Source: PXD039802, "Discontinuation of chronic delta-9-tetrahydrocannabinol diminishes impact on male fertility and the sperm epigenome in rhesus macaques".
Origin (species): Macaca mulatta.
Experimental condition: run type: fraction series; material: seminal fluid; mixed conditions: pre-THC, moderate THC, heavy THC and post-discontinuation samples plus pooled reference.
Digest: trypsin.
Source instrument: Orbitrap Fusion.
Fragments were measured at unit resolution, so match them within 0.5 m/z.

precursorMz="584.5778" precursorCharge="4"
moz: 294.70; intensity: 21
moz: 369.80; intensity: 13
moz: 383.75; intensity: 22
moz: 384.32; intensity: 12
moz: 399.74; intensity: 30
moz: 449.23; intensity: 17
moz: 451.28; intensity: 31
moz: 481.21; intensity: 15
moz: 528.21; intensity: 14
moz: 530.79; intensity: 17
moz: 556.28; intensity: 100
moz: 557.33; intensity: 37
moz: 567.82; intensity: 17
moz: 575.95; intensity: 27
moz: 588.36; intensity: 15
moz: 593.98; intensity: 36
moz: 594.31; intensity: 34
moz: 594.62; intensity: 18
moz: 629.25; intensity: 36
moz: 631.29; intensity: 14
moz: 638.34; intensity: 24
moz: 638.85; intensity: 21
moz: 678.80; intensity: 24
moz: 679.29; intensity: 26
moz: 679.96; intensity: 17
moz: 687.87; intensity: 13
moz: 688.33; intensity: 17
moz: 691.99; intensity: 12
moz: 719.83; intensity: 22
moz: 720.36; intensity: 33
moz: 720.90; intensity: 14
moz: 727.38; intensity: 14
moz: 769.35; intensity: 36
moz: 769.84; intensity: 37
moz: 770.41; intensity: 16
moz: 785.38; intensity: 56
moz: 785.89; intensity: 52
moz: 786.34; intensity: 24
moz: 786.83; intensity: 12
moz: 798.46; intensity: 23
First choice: [TMTpro]-NHPLMYNSIYPIHK[TMTpro] (secure)
Mods: a TMTpro tag on the N-terminus and a TMTpro tag on K14 | Monoisotopic mass: 2334.2804 Da | Bond coverage: 9 of 13 | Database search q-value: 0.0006 | Precursor neutral mass: 2334.282 Da
Ion assignments: 294.70 = y2++, 383.75 = b4++, 399.74 = y4++, 449.23 = b5++, 451.28 = y1, 528.21 = a2, 530.79 = b6++, 556.28 = b2, 557.33 = b2 isotope, 588.36 = y2, 593.98 = y12+++, 629.25 = b13+++, 631.29 = b8++, 638.34 = y8++, 687.87 = b9++, 720.36 = y9++, 769.84 = b10++, 785.38 = y10++, 798.46 = y4